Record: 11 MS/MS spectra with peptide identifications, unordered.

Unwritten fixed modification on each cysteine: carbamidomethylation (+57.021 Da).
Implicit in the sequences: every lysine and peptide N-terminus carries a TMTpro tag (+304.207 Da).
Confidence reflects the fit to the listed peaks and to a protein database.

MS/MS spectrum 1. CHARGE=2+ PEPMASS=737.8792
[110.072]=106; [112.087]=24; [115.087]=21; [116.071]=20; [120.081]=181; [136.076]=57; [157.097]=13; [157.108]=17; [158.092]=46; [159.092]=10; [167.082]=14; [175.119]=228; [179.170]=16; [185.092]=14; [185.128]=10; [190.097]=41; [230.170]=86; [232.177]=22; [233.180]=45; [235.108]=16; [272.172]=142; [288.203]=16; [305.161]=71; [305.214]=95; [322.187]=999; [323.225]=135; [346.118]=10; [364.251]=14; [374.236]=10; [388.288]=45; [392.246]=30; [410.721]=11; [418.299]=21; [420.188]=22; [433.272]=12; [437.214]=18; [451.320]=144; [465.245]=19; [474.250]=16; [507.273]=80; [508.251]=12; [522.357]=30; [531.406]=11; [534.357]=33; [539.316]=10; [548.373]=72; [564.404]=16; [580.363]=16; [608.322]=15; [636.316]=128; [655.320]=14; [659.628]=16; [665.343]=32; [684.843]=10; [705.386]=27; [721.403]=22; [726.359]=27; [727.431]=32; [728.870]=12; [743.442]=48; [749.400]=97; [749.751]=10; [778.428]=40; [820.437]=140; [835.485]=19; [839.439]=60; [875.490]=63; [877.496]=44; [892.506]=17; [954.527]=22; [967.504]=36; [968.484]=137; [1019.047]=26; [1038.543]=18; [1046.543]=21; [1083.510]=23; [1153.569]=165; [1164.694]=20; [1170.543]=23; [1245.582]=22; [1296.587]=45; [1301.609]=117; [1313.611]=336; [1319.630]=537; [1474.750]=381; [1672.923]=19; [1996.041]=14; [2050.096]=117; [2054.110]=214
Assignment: SDEIAFADFR
Match confidence: confident, 99%
Calculated monoisotopic mass: 1473.7424 Da; Explained intensity: 50%; Protein: Rab3 GTPase-activating protein catalytic subunit (RAB3GAP1, A0A9F2N8J4); Precursor neutral mass: 1473.744 Da; Order taken from the database: none
Annotated peaks: 112.087 -> imm(R-NH3), 120.081 -> imm(F), 157.108 -> y1-H2O, 158.092 -> y1-NH3, 175.119 -> y1, 185.128 -> int(IA), 305.161 -> y2-NH3, 305.214 -> cleaved tag, 322.187 -> y2, 364.251 -> a1, 392.246 -> b1, 420.188 -> y3-NH3, 437.214 -> y3, 507.273 -> b2, 508.251 -> y4, 608.322 -> a3, 636.316 -> b3, 655.320 -> y5, 721.403 -> a4, 726.359 -> y6, 728.870 -> precursor-H2O++, 749.400 -> b4, 820.437 -> b5, 839.439 -> y7, 967.504 -> b6, 968.484 -> y8, 1038.543 -> b7, 1083.510 -> y9, 1153.569 -> b8, 1474.750 -> precursor

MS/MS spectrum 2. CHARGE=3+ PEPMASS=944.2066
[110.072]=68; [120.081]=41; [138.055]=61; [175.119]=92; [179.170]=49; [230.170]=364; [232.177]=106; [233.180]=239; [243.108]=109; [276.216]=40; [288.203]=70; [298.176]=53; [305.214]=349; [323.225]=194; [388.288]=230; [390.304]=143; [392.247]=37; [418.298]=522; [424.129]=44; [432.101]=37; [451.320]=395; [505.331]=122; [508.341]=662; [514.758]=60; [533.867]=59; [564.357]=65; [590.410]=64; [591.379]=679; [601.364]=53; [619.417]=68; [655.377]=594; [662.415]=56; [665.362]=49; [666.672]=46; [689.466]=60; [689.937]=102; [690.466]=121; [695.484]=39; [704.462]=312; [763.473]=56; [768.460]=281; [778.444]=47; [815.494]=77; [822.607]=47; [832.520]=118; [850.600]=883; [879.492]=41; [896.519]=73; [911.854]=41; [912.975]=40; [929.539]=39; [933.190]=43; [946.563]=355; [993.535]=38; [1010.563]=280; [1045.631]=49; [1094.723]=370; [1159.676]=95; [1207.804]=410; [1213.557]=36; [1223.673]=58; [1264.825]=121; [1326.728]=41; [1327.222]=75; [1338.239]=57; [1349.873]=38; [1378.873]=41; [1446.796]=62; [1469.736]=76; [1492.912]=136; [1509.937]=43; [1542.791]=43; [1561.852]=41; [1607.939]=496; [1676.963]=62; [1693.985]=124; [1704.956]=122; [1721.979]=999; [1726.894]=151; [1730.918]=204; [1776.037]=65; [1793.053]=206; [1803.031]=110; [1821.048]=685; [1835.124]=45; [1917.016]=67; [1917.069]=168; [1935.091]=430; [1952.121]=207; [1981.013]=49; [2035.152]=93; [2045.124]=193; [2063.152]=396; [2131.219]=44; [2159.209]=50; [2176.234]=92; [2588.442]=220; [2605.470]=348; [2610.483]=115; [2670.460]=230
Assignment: LKPFLGNNDNVNQIM[Oxidation]GK
Match confidence: confident, 99%
Calculated monoisotopic mass: 2829.5993 Da; Explained intensity: 69%; Protein: Oxysterol-binding protein (OSBPL8, A0A9F5J2T1); Precursor neutral mass: 2829.598 Da; Order taken from the database: P3-F4
Annotated peaks: 120.081 -> imm(F), 243.108 -> int(NQ), 305.214 -> cleaved tag, 390.304 -> a1, 418.298 -> b1, 451.320 -> y1, 508.341 -> y2, 591.379 -> y3-CH4SO, 655.377 -> y3, 689.937 -> b7++, 704.462 -> y4-CH4SO, 768.460 -> y4, 822.607 -> a2, 832.520 -> y5-CH4SO, 850.600 -> b2, 879.492 -> y5-NH3, 896.519 -> y5, 946.563 -> y6-CH4SO, 993.535 -> y6-NH3, 1010.563 -> y6, 1045.631 -> y7-CH4SO, 1094.723 -> b4, 1159.676 -> y8-CH4SO, 1207.804 -> b5, 1223.673 -> y8, 1264.825 -> b6, 1378.873 -> b7, 1492.912 -> b8, 1607.939 -> b9, 1693.985 -> a10, 1704.956 -> b10-NH3, 1721.979 -> b10, 1793.053 -> a11, 1803.031 -> b11-H2O, 1821.048 -> b11, 1917.016 -> y15-CH4SO, 1917.069 -> b12-H2O, 1935.091 -> b12, 1981.013 -> y15, 2035.152 -> a13, 2045.124 -> b13-H2O, 2063.152 -> b13, 2159.209 -> b14-NH3, 2176.234 -> b14

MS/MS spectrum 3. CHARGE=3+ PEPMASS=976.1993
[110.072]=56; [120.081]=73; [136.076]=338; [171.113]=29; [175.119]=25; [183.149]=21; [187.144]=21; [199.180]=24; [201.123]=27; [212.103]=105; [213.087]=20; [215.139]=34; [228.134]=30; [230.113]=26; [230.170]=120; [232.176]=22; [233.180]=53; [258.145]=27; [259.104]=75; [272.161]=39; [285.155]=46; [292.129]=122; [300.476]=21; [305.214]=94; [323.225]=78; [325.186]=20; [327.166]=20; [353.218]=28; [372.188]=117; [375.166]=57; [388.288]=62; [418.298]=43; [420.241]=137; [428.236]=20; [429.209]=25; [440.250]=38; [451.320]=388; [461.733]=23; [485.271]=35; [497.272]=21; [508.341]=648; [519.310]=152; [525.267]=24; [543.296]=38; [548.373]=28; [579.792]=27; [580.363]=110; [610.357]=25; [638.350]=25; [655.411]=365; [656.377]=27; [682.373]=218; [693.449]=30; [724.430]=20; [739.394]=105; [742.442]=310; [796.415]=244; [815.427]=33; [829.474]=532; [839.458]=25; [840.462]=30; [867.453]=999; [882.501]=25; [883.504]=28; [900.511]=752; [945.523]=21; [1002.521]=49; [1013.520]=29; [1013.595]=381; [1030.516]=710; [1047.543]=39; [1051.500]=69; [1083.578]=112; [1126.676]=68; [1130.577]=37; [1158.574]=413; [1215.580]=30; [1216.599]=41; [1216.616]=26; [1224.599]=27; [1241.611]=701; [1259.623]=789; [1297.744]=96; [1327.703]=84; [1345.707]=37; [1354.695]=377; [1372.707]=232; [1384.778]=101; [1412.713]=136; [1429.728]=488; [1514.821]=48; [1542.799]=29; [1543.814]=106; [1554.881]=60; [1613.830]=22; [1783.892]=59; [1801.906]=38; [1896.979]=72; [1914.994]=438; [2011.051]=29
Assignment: DVYGGAYQTLGLSGNLIASSFGK
Match confidence: confident, 99%
Calculated monoisotopic mass: 2925.5733 Da; Explained intensity: 82%; Protein: 4'-phosphopantetheine phosphatase (PANK4, A0A9F2KVL7); Precursor neutral mass: 2925.576 Da; Order taken from the database: G14-N15
Annotated peaks: 120.081 -> imm(F), 136.076 -> imm(Y), 171.113 -> int(LG), 187.144 -> int(TL-CO), 201.123 -> int(LS), 212.103 -> int(QT-H2O), 215.139 -> int(TL), 228.134 -> int(NL), 230.113 -> int(QT), 258.145 -> int(GLS), 259.104 -> int(SGN), 272.161 -> int(TLG), 285.155 -> int(GNL), 292.129 -> int(YQ), 305.214 -> cleaved tag, 372.188 -> int(LSGN), 420.241 -> b1, 451.320 -> y1, 508.341 -> y2, 519.310 -> b2, 655.411 -> y3, 682.373 -> b3, 724.430 -> y4-H2O, 739.394 -> b4, 742.442 -> y4, 796.415 -> b5, 829.474 -> y5, 839.458 -> a6, 867.453 -> b6, 882.501 -> y6-H2O, 900.511 -> y6, 1002.521 -> a7, 1013.595 -> y7, 1030.516 -> b7, 1126.676 -> y8, 1130.577 -> a8, 1158.574 -> b8, 1241.611 -> b9-H2O, 1259.623 -> b9, 1297.744 -> y10, 1354.695 -> b10-H2O, 1372.707 -> b10, 1384.778 -> y11, 1412.713 -> b11-NH3, 1429.728 -> b11, 1514.821 -> a12, 1542.799 -> b12, 1554.881 -> y13, 1783.892 -> b15-NH3, 1896.979 -> b16-NH3

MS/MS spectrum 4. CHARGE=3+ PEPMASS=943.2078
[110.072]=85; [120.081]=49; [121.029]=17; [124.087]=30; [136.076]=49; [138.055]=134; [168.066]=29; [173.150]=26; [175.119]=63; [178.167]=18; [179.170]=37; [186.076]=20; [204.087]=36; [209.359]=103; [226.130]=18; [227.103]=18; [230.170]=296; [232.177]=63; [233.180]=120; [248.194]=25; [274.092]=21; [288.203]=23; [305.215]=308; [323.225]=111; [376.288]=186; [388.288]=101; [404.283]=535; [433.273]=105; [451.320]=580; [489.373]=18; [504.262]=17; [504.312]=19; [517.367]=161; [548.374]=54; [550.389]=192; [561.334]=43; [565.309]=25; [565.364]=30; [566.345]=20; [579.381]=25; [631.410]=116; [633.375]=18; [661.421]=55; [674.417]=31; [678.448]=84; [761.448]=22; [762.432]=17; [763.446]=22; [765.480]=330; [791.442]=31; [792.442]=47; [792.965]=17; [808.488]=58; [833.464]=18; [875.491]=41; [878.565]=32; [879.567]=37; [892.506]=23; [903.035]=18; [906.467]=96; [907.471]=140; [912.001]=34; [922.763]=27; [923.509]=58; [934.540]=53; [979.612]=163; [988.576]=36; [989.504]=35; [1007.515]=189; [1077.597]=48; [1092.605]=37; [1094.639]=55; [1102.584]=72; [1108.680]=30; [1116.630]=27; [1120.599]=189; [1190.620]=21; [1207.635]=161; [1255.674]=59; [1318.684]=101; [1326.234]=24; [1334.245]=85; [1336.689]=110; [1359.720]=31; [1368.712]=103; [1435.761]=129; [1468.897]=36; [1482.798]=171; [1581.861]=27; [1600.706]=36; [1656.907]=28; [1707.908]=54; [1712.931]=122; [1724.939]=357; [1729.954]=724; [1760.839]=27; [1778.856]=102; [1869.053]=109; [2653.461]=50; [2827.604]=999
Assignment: QQLSNLQQDLKDTQQK
Match confidence: probable, 90%
Calculated monoisotopic mass: 2826.6021 Da; Explained intensity: 25%; Protein: Autophagy-related protein 11-like (LOC103051993, A0A9F2R766); Precursor neutral mass: 2826.602 Da; Order taken from the database: Q8-D9, L10-K11, T13-Q14
Annotated peaks: 305.215 -> cleaved tag, 433.273 -> b1, 451.320 -> y1, 561.334 -> b2, 579.381 -> y2, 674.417 -> b3, 761.448 -> b4, 808.488 -> y4, 875.491 -> b5, 923.509 -> y5, 988.576 -> b6, 1077.597 -> y13++, 1116.630 -> b7, 1359.720 -> b9, 1468.897 -> y7, 2827.604 -> precursor

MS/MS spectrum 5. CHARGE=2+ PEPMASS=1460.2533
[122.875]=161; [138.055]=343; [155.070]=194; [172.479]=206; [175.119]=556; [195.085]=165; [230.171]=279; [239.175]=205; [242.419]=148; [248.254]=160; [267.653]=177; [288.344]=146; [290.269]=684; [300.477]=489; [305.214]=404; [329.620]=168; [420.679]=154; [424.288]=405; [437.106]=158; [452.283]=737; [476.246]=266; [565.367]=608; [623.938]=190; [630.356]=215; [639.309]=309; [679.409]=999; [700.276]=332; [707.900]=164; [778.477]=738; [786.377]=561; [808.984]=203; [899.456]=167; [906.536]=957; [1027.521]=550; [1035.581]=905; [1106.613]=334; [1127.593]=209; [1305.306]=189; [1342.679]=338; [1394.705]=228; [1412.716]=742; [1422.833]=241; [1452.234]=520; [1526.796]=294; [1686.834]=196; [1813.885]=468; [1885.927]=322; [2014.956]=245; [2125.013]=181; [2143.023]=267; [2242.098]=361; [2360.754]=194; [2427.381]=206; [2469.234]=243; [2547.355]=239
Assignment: FLNVQEAQCLASQVQLFYATER
Match confidence: confident, 99%
Calculated monoisotopic mass: 2918.4921 Da; Explained intensity: 53%; Protein: ATP synthase mitochondrial F1 complex assembly factor 1 (ATPAF1, A0A9F2R4A2); Precursor neutral mass: 2918.492 Da; Order taken from the database: Q8-C9, A11-V14, A19-E21
Annotated peaks: 175.119 -> y1, 305.214 -> cleaved tag, 424.288 -> a1, 452.283 -> b1, 476.246 -> y4, 565.367 -> b2, 639.309 -> y5, 679.409 -> b3, 778.477 -> b4, 786.377 -> y6, 899.456 -> y7, 906.536 -> b5, 1027.521 -> y8, 1035.581 -> b6, 1106.613 -> b7, 1394.705 -> b9, 1412.716 -> y12, 1813.885 -> y15, 2125.013 -> y18-NH3

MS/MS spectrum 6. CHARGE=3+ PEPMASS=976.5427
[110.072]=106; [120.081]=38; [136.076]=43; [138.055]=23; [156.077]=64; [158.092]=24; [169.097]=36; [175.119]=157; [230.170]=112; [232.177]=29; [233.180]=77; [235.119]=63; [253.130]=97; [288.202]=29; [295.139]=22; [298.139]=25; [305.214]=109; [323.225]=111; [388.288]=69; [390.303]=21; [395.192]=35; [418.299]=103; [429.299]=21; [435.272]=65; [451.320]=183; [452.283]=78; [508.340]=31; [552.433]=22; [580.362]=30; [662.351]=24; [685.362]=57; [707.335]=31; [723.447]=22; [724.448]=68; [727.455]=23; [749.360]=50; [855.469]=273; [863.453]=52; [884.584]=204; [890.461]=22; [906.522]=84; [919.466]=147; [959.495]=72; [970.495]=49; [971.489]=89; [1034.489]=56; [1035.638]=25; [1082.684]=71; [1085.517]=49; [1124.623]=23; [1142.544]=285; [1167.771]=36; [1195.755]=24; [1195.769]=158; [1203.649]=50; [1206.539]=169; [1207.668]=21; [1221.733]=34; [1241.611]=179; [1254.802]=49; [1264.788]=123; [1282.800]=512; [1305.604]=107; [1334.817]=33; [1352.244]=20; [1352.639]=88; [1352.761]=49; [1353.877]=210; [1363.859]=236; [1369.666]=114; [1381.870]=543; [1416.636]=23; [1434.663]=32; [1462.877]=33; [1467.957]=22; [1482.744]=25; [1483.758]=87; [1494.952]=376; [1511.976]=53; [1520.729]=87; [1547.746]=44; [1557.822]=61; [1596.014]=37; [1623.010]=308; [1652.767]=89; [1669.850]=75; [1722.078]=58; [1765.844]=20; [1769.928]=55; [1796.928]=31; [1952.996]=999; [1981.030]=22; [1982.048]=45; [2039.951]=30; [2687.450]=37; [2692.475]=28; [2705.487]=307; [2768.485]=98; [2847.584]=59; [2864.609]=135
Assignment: FKPTLSVIQVGDDGLGQEM[Oxidation]IR
Match confidence: confident, 99%
Calculated monoisotopic mass: 2926.6083 Da; Explained intensity: 51%; Protein: formate--tetrahydrofolate ligase (MTHFD1L, A0A9F2KVD4); Precursor neutral mass: 2926.606 Da; Order taken from the database: P3-T4, G11-D12, G14-L15, G16-M19
Annotated peaks: 120.081 -> imm(F), 158.092 -> y1-NH3, 175.119 -> y1, 288.202 -> y2, 305.214 -> cleaved tag, 452.283 -> b1, 685.362 -> y6-CH4SO, 749.360 -> y6, 855.469 -> y8-CH4SO, 884.584 -> b2, 919.466 -> y8, 970.495 -> y9-CH4SO, 1034.489 -> y9, 1082.684 -> b4, 1085.517 -> y10-CH4SO, 1142.544 -> y11-CH4SO, 1167.771 -> a5, 1195.769 -> b5, 1206.539 -> y11, 1241.611 -> y12-CH4SO, 1254.802 -> a6, 1264.788 -> b6-H2O, 1282.800 -> b6, 1305.604 -> y12, 1353.877 -> a7, 1363.859 -> b7-H2O, 1369.666 -> y13-CH4SO, 1381.870 -> b7, 1416.636 -> y13-NH3, 1482.744 -> y14-CH4SO, 1494.952 -> b8, 1623.010 -> b9, 1722.078 -> b10

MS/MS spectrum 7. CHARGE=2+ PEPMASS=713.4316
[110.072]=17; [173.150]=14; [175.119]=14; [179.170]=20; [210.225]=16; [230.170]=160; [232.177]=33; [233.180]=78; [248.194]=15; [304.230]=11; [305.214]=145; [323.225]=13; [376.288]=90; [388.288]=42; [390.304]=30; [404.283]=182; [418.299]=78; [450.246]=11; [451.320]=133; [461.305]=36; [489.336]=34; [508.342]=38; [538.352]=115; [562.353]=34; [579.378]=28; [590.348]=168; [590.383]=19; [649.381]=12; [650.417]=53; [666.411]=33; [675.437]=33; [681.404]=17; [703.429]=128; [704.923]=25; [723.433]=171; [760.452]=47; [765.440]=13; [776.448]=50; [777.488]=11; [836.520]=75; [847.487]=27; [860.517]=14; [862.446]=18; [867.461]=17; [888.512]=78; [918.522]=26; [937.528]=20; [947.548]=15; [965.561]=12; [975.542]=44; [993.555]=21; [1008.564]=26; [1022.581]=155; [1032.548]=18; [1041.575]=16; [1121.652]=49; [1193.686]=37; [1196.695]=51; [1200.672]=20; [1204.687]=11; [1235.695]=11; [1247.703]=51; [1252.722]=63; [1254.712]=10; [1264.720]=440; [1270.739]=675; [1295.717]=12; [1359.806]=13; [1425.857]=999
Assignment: LATADAAGK
Match confidence: probable, 90%
Calculated monoisotopic mass: 1424.8484 Da; Explained intensity: 35%; Protein: WD repeat-containing protein 11-like (LOC103064185, A0A9F2RF80); Precursor neutral mass: 1424.849 Da; Order taken from the database: none
Annotated peaks: 305.214 -> cleaved tag, 390.304 -> a1, 418.299 -> b1, 451.320 -> y1, 489.336 -> b2, 508.342 -> y2, 562.353 -> y3-NH3, 579.378 -> y3, 590.383 -> b3, 650.417 -> y4, 704.923 -> precursor-NH3++, 765.440 -> y5, 776.448 -> b5, 847.487 -> b6, 918.522 -> b7, 937.528 -> y7, 947.548 -> a8, 975.542 -> b8, 1008.564 -> y8, 1425.857 -> precursor
Likely co-fragmented peptide: VGEIGQSK (2+, m/z 713.43): 461.305 -> b2, 538.352 -> y2, 590.348 -> b3, 666.411 -> y3, 703.429 -> b4, 723.433 -> y4, 760.452 -> b5, 836.520 -> y5, 888.512 -> b6, 965.561 -> y6, 1022.581 -> y7

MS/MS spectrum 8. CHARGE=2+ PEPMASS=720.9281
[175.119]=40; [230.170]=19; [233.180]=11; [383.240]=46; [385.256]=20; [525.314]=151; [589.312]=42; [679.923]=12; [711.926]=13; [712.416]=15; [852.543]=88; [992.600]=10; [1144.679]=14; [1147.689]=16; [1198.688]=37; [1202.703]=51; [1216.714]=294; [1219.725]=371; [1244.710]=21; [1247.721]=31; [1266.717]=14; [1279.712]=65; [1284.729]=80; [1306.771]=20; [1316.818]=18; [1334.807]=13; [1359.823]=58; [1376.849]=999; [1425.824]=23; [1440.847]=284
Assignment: KDGM[Oxidation]PLR
Match confidence: probable, 90%
Calculated monoisotopic mass: 1439.8416 Da; Explained intensity: 23%; Protein: Titin (TTN, A0A9F5I8Y1); Precursor neutral mass: 1439.842 Da; Order taken from the database: K1-D2, G3-M4, P5-L6
Annotated peaks: 175.119 -> y1, 385.256 -> y3, 525.314 -> y5-CH4SO, 589.312 -> y5, 711.926 -> precursor-H2O++, 712.416 -> precursor-NH3++, 852.543 -> b2, 992.600 -> b4-CH4SO, 1440.847 -> precursor

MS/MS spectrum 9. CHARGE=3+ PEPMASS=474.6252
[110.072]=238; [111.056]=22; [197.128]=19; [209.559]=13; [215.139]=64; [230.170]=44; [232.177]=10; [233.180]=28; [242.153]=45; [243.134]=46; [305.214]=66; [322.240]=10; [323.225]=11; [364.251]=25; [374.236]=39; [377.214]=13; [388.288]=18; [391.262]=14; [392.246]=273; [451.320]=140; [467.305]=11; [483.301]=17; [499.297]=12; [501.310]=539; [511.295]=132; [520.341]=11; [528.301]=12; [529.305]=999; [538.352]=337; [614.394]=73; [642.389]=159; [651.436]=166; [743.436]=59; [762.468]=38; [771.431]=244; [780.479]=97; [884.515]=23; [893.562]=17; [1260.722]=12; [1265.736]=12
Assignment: SHLELSK
Match confidence: confident, 99%
Calculated monoisotopic mass: 1420.8535 Da; Explained intensity: 92%; Precursor neutral mass: 1420.854 Da; Order taken from the database: none
Annotated peaks: 110.072 -> imm(H), 215.139 -> int(LE-CO), 243.134 -> int(LE), 305.214 -> cleaved tag, 364.251 -> a1, 377.214 -> b4-H2O++, 392.246 -> b1, 451.320 -> y1, 501.310 -> a2, 511.295 -> b2-H2O, 520.341 -> y2-H2O, 529.305 -> b2, 538.352 -> y2, 614.394 -> a3, 642.389 -> b3, 651.436 -> y3, 743.436 -> a4, 762.468 -> y4-H2O, 771.431 -> b4, 780.479 -> y4, 884.515 -> b5, 893.562 -> y5

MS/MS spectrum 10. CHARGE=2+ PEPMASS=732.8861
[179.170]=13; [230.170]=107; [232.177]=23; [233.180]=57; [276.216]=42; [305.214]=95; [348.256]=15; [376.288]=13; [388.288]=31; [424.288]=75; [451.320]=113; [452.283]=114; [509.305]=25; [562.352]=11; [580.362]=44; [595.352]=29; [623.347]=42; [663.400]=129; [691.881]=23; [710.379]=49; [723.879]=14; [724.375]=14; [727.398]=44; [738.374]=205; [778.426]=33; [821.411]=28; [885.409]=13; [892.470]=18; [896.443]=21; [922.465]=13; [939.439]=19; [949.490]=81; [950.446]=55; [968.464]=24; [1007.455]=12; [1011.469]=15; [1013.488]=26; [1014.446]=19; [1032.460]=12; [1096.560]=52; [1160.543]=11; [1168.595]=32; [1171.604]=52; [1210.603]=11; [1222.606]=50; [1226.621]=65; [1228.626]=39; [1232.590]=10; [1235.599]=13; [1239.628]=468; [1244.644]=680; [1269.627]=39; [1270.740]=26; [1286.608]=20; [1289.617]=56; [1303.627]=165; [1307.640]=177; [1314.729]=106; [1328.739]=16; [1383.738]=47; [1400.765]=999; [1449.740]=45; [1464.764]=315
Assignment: FGNDM[Oxidation]EK
Match confidence: confident, 99%
Calculated monoisotopic mass: 1463.7576 Da; Explained intensity: 31%; Protein: Myomesin-3 (MYOM3, A0A9F2N3M7); Precursor neutral mass: 1463.758 Da; Order taken from the database: none
Annotated peaks: 305.214 -> cleaved tag, 424.288 -> a1, 451.320 -> y1, 452.283 -> b1, 509.305 -> b2, 562.352 -> y2-H2O, 580.362 -> y2, 595.352 -> a3, 623.347 -> b3, 663.400 -> y3-CH4SO, 710.379 -> a4, 723.879 -> precursor-H2O++, 724.375 -> precursor-NH3++, 727.398 -> y3, 738.374 -> b4, 778.426 -> y4-CH4SO, 821.411 -> b5-CH4SO, 885.409 -> b5, 892.470 -> y5-CH4SO, 939.439 -> y5-NH3, 949.490 -> y6-CH4SO, 950.446 -> b6-CH4SO, 1013.488 -> y6, 1014.446 -> b6, 1464.764 -> precursor

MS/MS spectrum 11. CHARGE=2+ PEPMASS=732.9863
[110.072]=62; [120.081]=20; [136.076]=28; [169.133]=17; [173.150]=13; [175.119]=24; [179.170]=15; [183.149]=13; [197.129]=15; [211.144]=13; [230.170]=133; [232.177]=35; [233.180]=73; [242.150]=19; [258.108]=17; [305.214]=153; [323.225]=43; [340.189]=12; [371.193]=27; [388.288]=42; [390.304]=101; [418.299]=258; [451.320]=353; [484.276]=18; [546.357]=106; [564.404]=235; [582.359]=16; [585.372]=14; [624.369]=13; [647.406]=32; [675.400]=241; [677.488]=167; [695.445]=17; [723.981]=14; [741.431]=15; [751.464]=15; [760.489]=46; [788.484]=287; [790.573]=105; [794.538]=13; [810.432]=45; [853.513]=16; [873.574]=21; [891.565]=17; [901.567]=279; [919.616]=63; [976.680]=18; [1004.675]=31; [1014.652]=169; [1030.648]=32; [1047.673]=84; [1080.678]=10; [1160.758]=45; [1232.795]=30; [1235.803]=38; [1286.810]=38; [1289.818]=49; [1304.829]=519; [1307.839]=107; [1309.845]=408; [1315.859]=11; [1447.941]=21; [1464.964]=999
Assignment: LQELLLK
Match confidence: confident, 99%
Calculated monoisotopic mass: 1463.9572 Da; Explained intensity: 65%; Protein: Nitric oxide-associated protein 1 (NOA1, A0A9F2NIA1); Precursor neutral mass: 1463.958 Da; Order taken from the database: none
Annotated peaks: 258.108 -> int(QE), 305.214 -> cleaved tag, 371.193 -> int(QEL), 390.304 -> a1, 418.299 -> b1, 451.320 -> y1, 484.276 -> int(QELL), 546.357 -> b2, 564.404 -> y2, 647.406 -> a3, 675.400 -> b3, 677.488 -> y3, 723.981 -> precursor-H2O++, 760.489 -> a4, 788.484 -> b4, 790.573 -> y4, 873.574 -> a5, 901.567 -> b5, 919.616 -> y5, 1014.652 -> b6, 1030.648 -> y6-NH3, 1047.673 -> y6, 1464.964 -> precursor

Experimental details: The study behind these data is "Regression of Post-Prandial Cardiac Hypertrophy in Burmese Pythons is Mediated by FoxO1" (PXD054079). The specimen is from Python bivittatus. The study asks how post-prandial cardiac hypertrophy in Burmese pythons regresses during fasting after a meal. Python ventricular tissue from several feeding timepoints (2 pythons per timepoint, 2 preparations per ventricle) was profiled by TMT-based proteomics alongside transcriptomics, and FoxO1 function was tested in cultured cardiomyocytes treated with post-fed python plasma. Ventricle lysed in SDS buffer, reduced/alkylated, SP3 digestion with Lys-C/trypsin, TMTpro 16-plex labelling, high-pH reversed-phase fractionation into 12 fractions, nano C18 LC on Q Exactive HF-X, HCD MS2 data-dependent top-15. enzyme=trypsin. Mass spectrometer: Q Exactive HF-X. Fragment m/z values are singly charged equivalents where a charge could be assigned, and as recorded otherwise.